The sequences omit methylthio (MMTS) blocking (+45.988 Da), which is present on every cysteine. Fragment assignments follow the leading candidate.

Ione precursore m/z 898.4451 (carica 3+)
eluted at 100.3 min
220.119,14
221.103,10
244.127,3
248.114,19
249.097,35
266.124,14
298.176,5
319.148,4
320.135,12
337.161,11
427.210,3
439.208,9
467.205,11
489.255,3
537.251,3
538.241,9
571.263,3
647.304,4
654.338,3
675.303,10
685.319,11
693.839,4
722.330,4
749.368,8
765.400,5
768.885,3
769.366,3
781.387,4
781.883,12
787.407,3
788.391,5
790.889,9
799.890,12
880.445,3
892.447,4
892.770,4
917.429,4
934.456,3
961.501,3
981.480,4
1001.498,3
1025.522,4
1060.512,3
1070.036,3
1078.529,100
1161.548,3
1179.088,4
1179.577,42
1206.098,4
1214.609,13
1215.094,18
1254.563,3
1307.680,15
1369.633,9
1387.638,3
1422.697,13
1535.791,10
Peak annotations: y3 +QWR = 489.255 | y5 +YI = 765.400 | y7 +SE = 981.480 | y8 +P = 1078.529 | y9 +T = 1179.577 | y10 +K = 1307.680 | y10^2 = 654.338 | y11 +D = 1422.697 | y12 +L = 1535.791 | y14^2 +SH = 880.445 | y16^2 +IE = 1001.498 | y17^2 +H = 1070.036 | y19^2 +FA = 1179.088 | y20^2 +A = 1214.609 | b2 +QH = 266.124 | b3 +A = 337.161 | b8 = 934.456 | b12^2 = 693.839 | y6-17^2 = 439.208 | y8-18 = 1060.512 | y9-18 = 1161.548 | y20-17^2 = 1206.098 | b2-18 = 248.114 | b2-17 = 249.097 | b3-18 = 319.148 | b3-17 = 320.135 | b4-17 = 467.205 | b5-18 = 537.251 | b5-17 = 538.241 | b6-17 = 675.303 | b7-18 = 787.407 | b7-17 = 788.391 | b8-17 = 917.429 | b10-17^2 = 571.263 | b12-17 = 1369.633 | b12-17^2 = 685.319 | b13-17^2 = 749.368 | b14-17^2 = 799.890 | precursor-18^3 = 892.447 | precursor-17^3 = 892.770 | int DK = 244.127 | int HAFA = 427.210
First choice: QHAFAHIESHLDKTPSEYIQWR - almost certain
Formula: C122H177N35O35
Calculated mass: 2692.3146 Da
Cleavages seen: 13 of 21
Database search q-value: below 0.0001
Precursor neutral mass: 2692.313 Da

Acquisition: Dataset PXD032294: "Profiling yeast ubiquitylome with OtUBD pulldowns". The biological material was derived from Saccharomyces cerevisiae. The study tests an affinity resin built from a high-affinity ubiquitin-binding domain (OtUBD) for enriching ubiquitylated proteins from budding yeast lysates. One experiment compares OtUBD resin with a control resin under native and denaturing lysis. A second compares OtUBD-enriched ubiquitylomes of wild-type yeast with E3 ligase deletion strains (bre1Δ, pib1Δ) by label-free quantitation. Recorded for this sample: material: whole cell lysate, affinity pulldown eluate; medium: YPD; time: mid-exponential phase. The proteins were cleaved with trypsin. The instrument was Q Exactive.